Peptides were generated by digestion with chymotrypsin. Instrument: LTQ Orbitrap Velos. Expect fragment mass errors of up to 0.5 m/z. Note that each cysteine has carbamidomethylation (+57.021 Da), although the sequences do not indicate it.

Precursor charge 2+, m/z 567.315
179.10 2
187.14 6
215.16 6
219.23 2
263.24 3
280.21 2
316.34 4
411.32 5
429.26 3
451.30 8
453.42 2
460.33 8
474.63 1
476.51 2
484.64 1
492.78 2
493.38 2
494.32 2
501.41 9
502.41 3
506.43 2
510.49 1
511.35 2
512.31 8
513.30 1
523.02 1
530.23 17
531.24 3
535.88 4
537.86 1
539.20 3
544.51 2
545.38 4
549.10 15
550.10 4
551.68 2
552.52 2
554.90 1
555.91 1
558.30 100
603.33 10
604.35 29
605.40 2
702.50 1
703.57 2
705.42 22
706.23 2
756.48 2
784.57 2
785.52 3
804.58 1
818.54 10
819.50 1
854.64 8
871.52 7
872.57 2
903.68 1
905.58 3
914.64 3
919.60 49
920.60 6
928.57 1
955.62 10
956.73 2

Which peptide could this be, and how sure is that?
TITLTPKVTC (confidence 99%)

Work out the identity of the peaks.
280.21 y2, 604.35 y5, 705.42 y6, 818.54 y7, 919.60 y8, 460.33 y8(2+), 215.16 b2, 316.34 b3, 429.26 b4, 530.23 b5, 854.64 b8, 955.62 b9, 411.32 b4-H2O, 512.31 b5-H2O, 187.14 a2, 558.30 precursor-H2O(2+), 513.30 b5-H2O iso1, 531.24 b5 iso1, 605.40 y5 iso1, 706.23 y6 iso1, 819.50 y7 iso1, 920.60 y8 iso1, 956.73 b9 iso1